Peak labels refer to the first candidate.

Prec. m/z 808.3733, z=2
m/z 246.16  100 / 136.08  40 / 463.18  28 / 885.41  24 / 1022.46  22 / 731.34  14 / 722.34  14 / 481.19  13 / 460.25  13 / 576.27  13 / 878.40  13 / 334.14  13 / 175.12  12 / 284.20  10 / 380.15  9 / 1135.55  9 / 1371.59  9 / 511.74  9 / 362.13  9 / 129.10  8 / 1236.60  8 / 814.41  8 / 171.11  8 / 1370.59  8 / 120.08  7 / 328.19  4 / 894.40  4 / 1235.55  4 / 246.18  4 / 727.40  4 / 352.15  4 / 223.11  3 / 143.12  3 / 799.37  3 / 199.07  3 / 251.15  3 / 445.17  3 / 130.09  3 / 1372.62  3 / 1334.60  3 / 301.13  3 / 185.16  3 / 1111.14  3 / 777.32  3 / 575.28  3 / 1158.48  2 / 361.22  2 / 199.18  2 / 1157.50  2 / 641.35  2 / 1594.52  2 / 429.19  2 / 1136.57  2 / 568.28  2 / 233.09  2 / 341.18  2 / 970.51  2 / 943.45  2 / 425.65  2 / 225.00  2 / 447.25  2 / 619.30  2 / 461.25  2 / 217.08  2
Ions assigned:
| m/z | ion |
|---|---|
| 120.08 | F immonium |
| 136.08 | Y immonium |
| 175.12 | y1 |
| 199.07 | b2-H2O |
| 217.08 | b2 |
| 246.16 | y2 |
| 251.15 | int LH |
| 301.13 | int HY |
| 352.15 | a3 |
| 362.13 | b3-H2O |
| 380.15 | b3 |
| 460.25 | y4 |
| 463.18 | b4-H2O |
| 481.19 | b4 |
| 511.74 | y8^2+ |
| 568.28 | y9^2+ |
| 575.28 | y5 |
| 576.27 | b5-H2O |
| 722.34 | y6 |
| 731.34 | b6 |
| 799.37 | prec-H2O^2+ |
| 885.41 | y7 |
| 894.40 | b7 |
| 1022.46 | y8 |
| 1135.55 | y9 |
| 1236.60 | y10 |
| 1370.59 | b11 |
| 1371.59 | b11 iso1 |
Top candidate: (ac)-SSYTLHYFDVDAR
Est. probability: 99%
Mods: acetylation on the N-terminus
Molecular formula: C73H102N18O24
Monoisotopic mass: 1614.7314 Da
Precursor error: +0.4 ppm
Share of listed intensity explained: 74%
Backbone bonds with an ion: 10 of 12
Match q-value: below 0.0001
Protein: glutathione transferase (TRIADDRAFT_63816, B3RU75)
Location: 2-14
Observed mass: 1614.732 Da
Residues whose order the peaks leave open: S1-S2, V10-D11

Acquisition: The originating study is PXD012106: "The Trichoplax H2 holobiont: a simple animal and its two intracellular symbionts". Sample source (organism): Trichoplax sp. H2. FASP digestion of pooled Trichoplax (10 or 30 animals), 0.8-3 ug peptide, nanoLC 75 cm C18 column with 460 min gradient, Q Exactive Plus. The sample: material: whole animals. The proteins had been digested by trypsin. Precursor fragmentation: HCD.